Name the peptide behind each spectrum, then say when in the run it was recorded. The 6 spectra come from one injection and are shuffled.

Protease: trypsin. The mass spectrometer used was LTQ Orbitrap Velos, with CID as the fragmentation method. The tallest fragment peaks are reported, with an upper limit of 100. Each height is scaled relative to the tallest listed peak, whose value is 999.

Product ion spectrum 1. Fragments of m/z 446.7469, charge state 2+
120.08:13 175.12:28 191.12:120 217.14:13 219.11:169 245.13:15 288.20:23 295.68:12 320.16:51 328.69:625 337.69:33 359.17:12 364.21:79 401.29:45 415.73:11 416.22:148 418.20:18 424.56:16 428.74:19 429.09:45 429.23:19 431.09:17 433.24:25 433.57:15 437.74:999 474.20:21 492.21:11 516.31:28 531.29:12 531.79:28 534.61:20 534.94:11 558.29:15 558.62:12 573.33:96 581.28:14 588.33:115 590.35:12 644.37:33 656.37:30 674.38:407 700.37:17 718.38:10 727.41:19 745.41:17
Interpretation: FATGDLLR (0.99)
Fragment ions: y1 (175.12), y2 (288.20), y3 (401.29), y4 (516.31), y5 (573.33), y6 (674.38), y6 2+ (337.69), y7 (745.41), b2 (219.11), b3 (320.16), b5 (492.21), b7 (718.38), y6-H2O (656.37), y6-H2O 2+ (328.69), y7-H2O (727.41), y7-H2O 2+ (364.21), b4-H2O (359.17), b5-H2O (474.20), b7-H2O (700.37), a2 (191.12), precursor-H2O 2+ (437.74), Imm-F (120.08)
Elution time: 59.4 minutes

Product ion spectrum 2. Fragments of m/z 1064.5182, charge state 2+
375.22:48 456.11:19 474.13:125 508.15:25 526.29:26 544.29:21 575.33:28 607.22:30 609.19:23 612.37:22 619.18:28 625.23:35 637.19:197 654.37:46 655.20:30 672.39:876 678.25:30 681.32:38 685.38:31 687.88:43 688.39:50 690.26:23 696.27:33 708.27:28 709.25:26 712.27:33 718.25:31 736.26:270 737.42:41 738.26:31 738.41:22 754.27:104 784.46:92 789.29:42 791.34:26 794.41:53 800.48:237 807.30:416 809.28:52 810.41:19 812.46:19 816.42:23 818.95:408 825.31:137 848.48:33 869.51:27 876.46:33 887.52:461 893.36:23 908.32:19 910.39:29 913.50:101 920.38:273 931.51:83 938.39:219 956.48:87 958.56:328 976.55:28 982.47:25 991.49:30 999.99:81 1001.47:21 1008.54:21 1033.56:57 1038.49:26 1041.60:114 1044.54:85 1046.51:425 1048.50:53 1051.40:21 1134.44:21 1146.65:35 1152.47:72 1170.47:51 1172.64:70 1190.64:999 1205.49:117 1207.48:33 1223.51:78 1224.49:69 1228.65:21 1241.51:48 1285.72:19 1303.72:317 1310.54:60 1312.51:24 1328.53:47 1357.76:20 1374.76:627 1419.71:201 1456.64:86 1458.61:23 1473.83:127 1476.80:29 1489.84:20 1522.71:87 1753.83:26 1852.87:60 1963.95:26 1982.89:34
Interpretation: ESGCDYVAIMTASKPSLVEK (0.99)
Fragment ions: y3 (375.22), y5 (575.33), y6 (672.39), y7 (800.48), y8 (887.52), y9 (958.56), y11 (1190.64), y12 (1303.72), y13 (1374.76), y13 2+ (687.88), y14 (1473.83), y14 2+ (737.42), y15 2+ (818.95), y16 2+ (876.46), y18 2+ (956.48), y19 2+ (999.99), b6 (655.20), b7 (754.27), b8 (825.31), b9 (938.39), b11 (1170.47), b12 (1241.51), b13 (1328.53), b14 (1456.64), b18 (1852.87), y6-H2O (654.37), y8-H2O (869.51), y10-H2O (1041.60), y11-H2O (1172.64), y12-H2O (1285.72), y19-NH3 2+ (991.49), b5-H2O (474.13), b6-H2O (637.19), b7-H2O (736.26), b8-H2O (807.30), b9-H2O (920.38), b11-H2O (1152.47), b12-H2O (1223.51), b13-H2O (1310.54), a9 (910.39), y13 2+ isotope (688.39)
Elution time: 71.4 minutes

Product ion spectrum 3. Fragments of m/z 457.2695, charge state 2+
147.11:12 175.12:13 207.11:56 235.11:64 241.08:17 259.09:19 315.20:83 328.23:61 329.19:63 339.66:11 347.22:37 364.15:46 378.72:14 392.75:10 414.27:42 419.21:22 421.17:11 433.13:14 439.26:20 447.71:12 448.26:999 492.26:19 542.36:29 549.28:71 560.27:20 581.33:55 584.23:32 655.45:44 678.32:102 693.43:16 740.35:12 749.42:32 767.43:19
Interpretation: EEIKVPAK (0.99)
Fragment ions: y1 (147.11), y3 (315.20), y4 (414.27), y5 (542.36), y6 (655.45), y6 2+ (328.23), y7 2+ (392.75), b2 (259.09), b7 (767.43), b2-H2O (241.08), b5-H2O (581.33), b7-H2O (749.42), precursor-H2O 2+ (448.26)
Elution time: 34.2 minutes

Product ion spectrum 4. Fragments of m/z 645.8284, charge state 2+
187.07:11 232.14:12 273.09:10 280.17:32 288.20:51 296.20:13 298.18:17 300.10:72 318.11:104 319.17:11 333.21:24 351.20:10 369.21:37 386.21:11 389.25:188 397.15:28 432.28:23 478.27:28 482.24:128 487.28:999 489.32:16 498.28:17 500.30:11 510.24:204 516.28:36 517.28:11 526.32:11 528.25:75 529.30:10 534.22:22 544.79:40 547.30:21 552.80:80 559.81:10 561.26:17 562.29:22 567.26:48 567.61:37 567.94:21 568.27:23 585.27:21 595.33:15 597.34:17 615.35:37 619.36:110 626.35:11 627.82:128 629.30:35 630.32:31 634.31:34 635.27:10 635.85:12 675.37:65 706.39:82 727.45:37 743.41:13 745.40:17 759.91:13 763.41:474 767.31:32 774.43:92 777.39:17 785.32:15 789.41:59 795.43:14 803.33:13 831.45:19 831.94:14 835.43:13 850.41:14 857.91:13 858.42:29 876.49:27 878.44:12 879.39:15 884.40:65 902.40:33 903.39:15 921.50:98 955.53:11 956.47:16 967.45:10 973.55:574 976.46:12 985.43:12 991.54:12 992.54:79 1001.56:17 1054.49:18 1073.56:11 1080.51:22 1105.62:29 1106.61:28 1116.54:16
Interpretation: EGMPIGSMVTLR (0.99)
Fragment ions: y2 (288.20), y3 (389.25), y6 (706.39), y7 (763.41), y8 (876.49), y9 (973.55), y9 2+ (487.28), y10 2+ (552.80), b2 (187.07), b3 (318.11), b5 (528.25), b6 (585.27), b8 (803.33), b9 (902.40), b11 (1116.54), y7-H2O (745.40), y9-H2O (955.53), y9-H2O 2+ (478.27), b3-H2O (300.10), b4-H2O (397.15), b5-H2O (510.24), b6-H2O (567.26), b9-H2O (884.40)
Elution time: 69.3 minutes

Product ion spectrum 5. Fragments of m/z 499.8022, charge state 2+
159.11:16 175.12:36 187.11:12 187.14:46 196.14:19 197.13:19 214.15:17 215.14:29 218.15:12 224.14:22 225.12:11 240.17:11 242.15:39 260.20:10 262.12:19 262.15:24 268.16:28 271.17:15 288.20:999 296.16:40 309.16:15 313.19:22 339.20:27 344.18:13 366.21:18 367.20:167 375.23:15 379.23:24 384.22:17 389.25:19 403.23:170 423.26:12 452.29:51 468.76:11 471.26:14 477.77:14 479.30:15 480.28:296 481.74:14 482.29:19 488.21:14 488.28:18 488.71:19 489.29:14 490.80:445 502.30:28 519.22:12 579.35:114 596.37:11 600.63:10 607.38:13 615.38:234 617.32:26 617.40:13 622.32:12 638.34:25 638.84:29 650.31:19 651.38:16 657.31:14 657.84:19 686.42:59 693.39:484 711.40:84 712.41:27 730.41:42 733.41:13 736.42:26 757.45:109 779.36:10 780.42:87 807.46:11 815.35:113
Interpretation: QLAAIVDIR (0.99)
Fragment ions: y1 (175.12), y2 (288.20), y3 (403.23), y4 (502.30), y5 (615.38), y6 (686.42), y7 (757.45), y7 2+ (379.23), b2 (242.15), b3 (313.19), b4 (384.22), b6 (596.37), b7 (711.40), y2-NH3 (271.17), b2-H2O (224.14), b2-NH3 (225.12), b3-NH3 (296.16), b4-H2O (366.21), b4-NH3 (367.20), b5-H2O (479.30), b5-NH3 (480.28), b6-NH3 (579.35), b7-H2O (693.39), b8-NH3 (807.46), a2 (214.15), precursor-H2O 2+ (490.80)
Elution time: 63.6 minutes

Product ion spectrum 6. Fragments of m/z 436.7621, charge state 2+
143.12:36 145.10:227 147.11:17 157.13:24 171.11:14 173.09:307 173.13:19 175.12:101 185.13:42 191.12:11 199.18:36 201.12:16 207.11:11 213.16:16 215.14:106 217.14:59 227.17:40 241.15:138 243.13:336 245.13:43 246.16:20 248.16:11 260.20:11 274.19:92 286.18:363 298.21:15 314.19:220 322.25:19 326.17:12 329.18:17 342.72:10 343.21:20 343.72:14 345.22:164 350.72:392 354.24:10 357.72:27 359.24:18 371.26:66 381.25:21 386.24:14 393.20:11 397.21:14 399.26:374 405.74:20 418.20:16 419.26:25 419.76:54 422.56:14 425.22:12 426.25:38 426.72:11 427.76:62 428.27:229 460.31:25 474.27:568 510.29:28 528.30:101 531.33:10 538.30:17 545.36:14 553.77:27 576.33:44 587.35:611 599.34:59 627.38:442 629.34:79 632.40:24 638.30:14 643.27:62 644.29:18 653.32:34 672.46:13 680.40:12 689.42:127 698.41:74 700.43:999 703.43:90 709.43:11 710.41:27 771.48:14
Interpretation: TALLEAVR (0.99)
Fragment ions: y1 (175.12), y2 (274.19), y3 (345.22), y4 (474.27), y5 (587.35), y6 (700.43), y6 2+ (350.72), y7 (771.48), y7 2+ (386.24), b2 (173.09), b3 (286.18), b4 (399.26), b5 (528.30), b6 (599.34), b7 (698.41), b4-H2O (381.25), b5-H2O (510.29), b7-H2O (680.40), a2 (145.10), a4 (371.26), precursor-H2O 2+ (427.76), AV-CO internal (143.12), AL-CO internal (157.13), AV internal (171.11), AL internal (185.13), LL-CO internal (199.18), LE-CO internal (215.14), LL internal (227.17), LE internal (243.13), ALL internal (298.21)
Elution time: 53.3 minutes